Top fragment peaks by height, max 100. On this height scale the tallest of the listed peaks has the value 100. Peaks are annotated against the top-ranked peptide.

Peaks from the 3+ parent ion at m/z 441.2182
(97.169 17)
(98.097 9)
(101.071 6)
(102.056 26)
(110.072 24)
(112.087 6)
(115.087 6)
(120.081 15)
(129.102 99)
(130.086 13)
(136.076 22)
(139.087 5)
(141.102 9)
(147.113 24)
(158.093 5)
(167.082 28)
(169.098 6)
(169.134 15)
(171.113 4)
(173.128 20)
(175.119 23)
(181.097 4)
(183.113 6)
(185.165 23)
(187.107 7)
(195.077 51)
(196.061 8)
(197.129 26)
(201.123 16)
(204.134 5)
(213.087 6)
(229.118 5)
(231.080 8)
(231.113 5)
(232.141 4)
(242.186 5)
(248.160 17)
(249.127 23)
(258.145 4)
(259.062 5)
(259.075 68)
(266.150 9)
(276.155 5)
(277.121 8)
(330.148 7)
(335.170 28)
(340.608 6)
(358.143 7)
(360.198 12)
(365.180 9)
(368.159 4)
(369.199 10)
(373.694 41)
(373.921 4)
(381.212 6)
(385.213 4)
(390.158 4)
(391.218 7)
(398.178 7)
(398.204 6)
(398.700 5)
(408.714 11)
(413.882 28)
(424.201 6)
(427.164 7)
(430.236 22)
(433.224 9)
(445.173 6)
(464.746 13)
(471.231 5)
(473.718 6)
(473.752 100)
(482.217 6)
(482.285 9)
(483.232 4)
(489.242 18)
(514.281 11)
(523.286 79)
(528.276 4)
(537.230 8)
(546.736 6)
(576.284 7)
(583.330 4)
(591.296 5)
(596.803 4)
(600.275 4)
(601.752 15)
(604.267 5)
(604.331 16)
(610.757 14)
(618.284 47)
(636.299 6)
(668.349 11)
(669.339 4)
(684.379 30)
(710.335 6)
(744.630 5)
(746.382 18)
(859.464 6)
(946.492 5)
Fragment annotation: 102.06 [a1]; 112.09 [immonium R-NH3]; 158.09 [y1-NH3]; 175.12 [y1]; 213.09 [b2-CH4SO]; 259.08 [b2-H2O]; 358.14 [b3-H2O]; 360.20 [y3]; 365.18 [y6-NH3++]; 373.69 [y6++]; 398.20 [y10+++]; 430.24 [y7++]; 445.17 [b4-H2O]; 464.75 [y8-H2O++]; 471.23 [y4-H2O]; 473.75 [y8++]; 489.24 [y4]; 514.28 [y9-H2O++]; 523.29 [y9++]; 596.80 [y10++]; 600.28 [y5-H2O]; 618.28 [y5]; 746.38 [y6]; 859.46 [y7]; 946.49 [y8]
Leading candidate: EM[+15.9949]VSLKEENAR (0.99)
Modified residues: oxidation on M2
Calculated mass: 1320.6344 Da
Precursor mass error: -1.2 ppm
Matched intensity: 38%
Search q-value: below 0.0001
Taxon: Drosophila melanogaster

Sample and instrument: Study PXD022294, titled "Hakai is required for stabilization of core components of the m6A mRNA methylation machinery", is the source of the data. The sample comes from Drosophila melanogaster. The sample: strain: S2R+; material: cells; genotype: control knockdown (lacZ dsRNA). Digestion was done with trypsin. Spectra were recorded on Q Exactive Plus using HCD fragmentation.